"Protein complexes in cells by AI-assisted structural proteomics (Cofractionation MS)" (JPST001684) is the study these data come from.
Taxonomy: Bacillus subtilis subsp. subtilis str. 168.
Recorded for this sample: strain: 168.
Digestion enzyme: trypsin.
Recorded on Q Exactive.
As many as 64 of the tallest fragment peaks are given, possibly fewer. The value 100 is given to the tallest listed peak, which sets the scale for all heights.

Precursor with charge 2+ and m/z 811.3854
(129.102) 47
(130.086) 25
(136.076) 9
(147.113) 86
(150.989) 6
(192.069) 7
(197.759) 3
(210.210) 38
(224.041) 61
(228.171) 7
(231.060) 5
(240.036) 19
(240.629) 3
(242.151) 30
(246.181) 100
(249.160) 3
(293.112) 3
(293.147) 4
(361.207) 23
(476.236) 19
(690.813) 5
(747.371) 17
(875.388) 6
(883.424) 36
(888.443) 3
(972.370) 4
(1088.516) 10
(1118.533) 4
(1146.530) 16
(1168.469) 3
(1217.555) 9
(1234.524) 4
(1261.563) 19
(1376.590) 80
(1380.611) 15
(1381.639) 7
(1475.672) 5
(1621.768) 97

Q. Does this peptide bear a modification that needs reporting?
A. Yes, this peptide carries deamidation on N12.

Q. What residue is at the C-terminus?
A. Lysine, K.

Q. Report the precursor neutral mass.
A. 1620.756 Da, where the mass equals 2 times (m/z − 1.00728).

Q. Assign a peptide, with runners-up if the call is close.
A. GAIYEGRPNGMN[Deamidated]DVK, very strong, 99%

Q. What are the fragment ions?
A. 129.102 y1-H2O; 130.086 y1-NH3; 136.076 immonium Y; 147.113 y1; 228.171 y2-H2O; 231.060 N[Deamidated]D internal; 242.151 b3; 246.181 y2; 293.112 YE internal; 361.207 y3; 476.236 y4; 690.813 y12^2+; 747.371 b7; 875.388 y8; 1088.516 y10; 1146.530 b11; 1217.555 y11; 1261.563 b12; 1376.590 b13; 1380.611 y12; 1475.672 b14; 1621.768 prec

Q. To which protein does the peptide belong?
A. Bifunctional malic/malolactic enzyme (ytsJ, O34962), residues 218 to 232.